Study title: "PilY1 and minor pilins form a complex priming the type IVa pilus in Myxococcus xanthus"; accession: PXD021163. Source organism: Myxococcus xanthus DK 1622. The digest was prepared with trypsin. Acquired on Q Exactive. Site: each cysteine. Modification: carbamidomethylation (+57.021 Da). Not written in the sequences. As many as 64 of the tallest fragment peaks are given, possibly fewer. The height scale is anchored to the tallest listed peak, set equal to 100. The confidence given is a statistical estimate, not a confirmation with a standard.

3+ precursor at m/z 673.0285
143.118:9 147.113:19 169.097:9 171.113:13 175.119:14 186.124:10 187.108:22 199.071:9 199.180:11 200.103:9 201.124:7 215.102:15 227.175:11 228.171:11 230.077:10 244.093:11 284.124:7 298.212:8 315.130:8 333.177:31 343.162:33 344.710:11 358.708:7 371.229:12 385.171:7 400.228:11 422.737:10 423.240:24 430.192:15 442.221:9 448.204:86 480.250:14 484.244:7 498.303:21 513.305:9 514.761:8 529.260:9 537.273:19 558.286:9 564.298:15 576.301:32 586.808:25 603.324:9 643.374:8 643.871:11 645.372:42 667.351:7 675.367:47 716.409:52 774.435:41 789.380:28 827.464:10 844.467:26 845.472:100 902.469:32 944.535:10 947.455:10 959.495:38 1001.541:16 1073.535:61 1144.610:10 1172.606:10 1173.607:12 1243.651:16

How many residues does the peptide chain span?
Its length is 18 residues.

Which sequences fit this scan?
LREVFAQDNVAVVKDGEK (prob. 0.99)

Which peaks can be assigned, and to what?
VA-CO internal = 143.118; y1 = 147.113; VA internal = 171.113; AQ internal = 200.103; VK internal = 228.171; DN internal = 230.077; QD internal = 244.093; AQD internal = 315.130; y3 = 333.177; b6++ = 358.708; b7++ = 422.737; y8++ = 423.240; y4-H2O = 430.192; y4 = 448.204; b8++ = 480.250; b4 = 498.303; b9++ = 537.273; y5-H2O = 558.286; y5 = 576.301; b10++ = 586.808; b5 = 645.372; p-NH3+++ = 667.351; y6 = 675.367; b6 = 716.409; y7 = 774.435; y8-H2O = 827.464; b7 = 844.467; y8 = 845.472; y9 = 944.535; b8 = 959.495; b9 = 1073.535; a10 = 1144.610; b10 = 1172.606; y11 = 1173.607; b11 = 1243.651

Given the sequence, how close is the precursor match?
Theoretical m/z 673.0286; mass error -0.2 ppm.

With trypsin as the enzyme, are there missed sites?
2, after R2 and K14.

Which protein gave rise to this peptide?
Cystathionine beta-synthase (MXAN_2041, Q1DAQ3), residues 419 to 436.